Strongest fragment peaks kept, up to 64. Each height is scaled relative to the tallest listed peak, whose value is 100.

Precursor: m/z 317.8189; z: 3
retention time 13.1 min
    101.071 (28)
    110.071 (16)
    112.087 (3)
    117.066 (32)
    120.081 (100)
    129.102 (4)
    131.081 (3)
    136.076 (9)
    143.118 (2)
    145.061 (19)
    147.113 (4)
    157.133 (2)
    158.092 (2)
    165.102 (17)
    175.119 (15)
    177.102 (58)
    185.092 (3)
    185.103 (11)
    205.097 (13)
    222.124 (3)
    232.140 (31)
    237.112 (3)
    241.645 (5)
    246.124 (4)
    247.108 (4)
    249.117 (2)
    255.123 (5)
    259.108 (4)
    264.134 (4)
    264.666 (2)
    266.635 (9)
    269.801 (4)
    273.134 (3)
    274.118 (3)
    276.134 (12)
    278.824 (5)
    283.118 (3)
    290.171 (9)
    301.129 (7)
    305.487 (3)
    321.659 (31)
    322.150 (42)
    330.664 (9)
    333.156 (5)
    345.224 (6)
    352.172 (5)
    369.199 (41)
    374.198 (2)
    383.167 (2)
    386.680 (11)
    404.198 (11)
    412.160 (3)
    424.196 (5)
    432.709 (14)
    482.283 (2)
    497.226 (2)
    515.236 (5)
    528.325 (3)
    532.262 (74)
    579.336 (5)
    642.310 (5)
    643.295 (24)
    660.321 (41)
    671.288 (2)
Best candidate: SGFQYHGR [0.99]
Formula: C42H58N14O12
Matched intensity: 80%
Bonds covered: 7 of 7
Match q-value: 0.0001
Annotation: [(175.12, "y1"), (232.14, "y2"), (369.20, "y3"), (185.10, "y3(2+)"), (532.26, "y4"), (266.64, "y4(2+)"), (660.32, "y5"), (330.66, "y5(2+)"), (404.20, "y6(2+)"), (269.80, "y6(3+)"), (432.71, "y7(2+)"), (145.06, "b2"), (158.09, "y1-NH3"), (352.17, "y3-NH3"), (515.24, "y4-NH3"), (643.30, "y5-NH3"), (322.15, "y5-NH3(2+)"), (424.20, "y7-NH3(2+)"), (274.12, "b3-H2O"), (117.07, "a2"), (264.13, "a3"), (177.10, "int(GF-CO)"), (205.10, "int(GF)"), (273.13, "int(YH-CO)"), (276.13, "int(FQ)"), (301.13, "int(YH)"), (333.16, "int(GFQ)"), (101.07, "imm(Q)"), (110.07, "imm(H)"), (112.09, "imm(R-NH3)"), (120.08, "imm(F)"), (136.08, "imm(Y)")]

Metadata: Protein cleavage by trypsin. Fragment spectra were generated by HCD and measured on Orbitrap Exploris 480.